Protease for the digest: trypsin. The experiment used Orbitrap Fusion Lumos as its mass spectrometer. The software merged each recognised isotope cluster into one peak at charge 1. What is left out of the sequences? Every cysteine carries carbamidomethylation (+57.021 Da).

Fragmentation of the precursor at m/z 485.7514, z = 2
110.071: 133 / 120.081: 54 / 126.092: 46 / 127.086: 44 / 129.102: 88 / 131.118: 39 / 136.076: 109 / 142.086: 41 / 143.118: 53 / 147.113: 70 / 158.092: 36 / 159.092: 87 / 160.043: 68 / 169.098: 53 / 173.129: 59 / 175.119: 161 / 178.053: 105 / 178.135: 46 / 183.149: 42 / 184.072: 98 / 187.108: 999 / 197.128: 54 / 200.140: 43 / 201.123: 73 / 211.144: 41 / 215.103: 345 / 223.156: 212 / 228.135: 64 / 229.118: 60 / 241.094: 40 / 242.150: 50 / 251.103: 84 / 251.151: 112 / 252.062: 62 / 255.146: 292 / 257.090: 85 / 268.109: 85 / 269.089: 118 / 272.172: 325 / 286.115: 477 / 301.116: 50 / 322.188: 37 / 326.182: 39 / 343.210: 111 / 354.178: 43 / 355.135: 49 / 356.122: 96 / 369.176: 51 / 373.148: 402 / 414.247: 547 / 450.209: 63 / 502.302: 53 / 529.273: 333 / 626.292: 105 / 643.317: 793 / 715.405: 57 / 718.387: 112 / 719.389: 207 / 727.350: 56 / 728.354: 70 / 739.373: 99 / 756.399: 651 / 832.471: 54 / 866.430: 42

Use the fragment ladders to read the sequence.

The uncharged mass of the precursor at m/z 485.7514 (2+) is 969.488 Da.

y ladder as read from the C-terminus, with water plus a proton (19.018) as the base:
y1 175.119: +156.101 = R
y2 272.172: +97.053 = P
y3 343.210: +71.038 = A
y4 414.247: +71.037 = A
y5 529.273: +115.026 = D
y6 643.317: +114.044 = N
y7 756.399: +113.082 = L/I
The gap from the last y ion to the whole peptide (MH+) is 214.10, which corresponds to tentatively D + V, order unknown

Putting the steps together: <214.10>LNDAAPR. This is not a full sequence. Any L could be I.

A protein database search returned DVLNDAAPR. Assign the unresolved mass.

DV accounts for the 214.10 gap (calc. 214.095).
The whole peptide comes to 969.488 Da, against 969.488 measured.

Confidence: 99%
Fragment annotation:
* 175.119 = y1 +R
* 272.172 = y2 +P
* 343.210 = y3 +A
* 414.247 = y4 +A
* 529.273 = y5 +D
* 643.317 = y6 +N
* 756.399 = y7 +L
* 215.103 = b2 +DV
* 158.092 = y1-NH3
* 255.146 = y2-NH3
* 326.182 = y3-NH3
* 626.292 = y6-NH3
* 739.373 = y7-NH3
* 187.108 = a2
* 169.098 = int(AP)
* 200.140 = int(LN-CO)
* 228.135 = int(LN)
* 301.116 = int(NDA)